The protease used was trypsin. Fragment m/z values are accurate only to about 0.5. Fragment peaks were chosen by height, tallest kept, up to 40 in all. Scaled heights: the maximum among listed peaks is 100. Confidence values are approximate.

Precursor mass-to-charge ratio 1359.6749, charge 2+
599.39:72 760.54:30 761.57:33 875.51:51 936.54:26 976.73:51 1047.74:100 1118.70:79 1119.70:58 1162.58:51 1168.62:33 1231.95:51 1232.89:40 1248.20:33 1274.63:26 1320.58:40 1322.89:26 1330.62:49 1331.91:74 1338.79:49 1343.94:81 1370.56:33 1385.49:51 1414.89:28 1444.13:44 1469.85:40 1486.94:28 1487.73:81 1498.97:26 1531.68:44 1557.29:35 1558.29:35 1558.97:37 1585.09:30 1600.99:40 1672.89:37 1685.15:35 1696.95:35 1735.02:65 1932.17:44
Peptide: NMITGAAQMDGAIIVIAATDGPMAQTR with an M+1 precursor, probability 75% / N(+0.98)MITGAAQMDGAIIVIAATDGPMAQTR, probability 10% / anything else, probability 15%
Observed mass: 2717.335 Da (M+1 peak)
Peak identities (best match): [(1047.74, "y10+"), (1118.70, "y11+"), (1119.70, "y11+ iso1"), (875.51, "y8+"), (976.73, "y9+"), (1231.95, "y12+"), (1330.62, "y13+"), (1444.13, "y14+"), (1232.89, "y12+ iso1"), (1557.29, "y15+"), (1558.29, "y15+ iso1"), (1685.15, "y17+"), (760.54, "y7+"), (1486.94, "b15+"), (1274.63, "b13+")]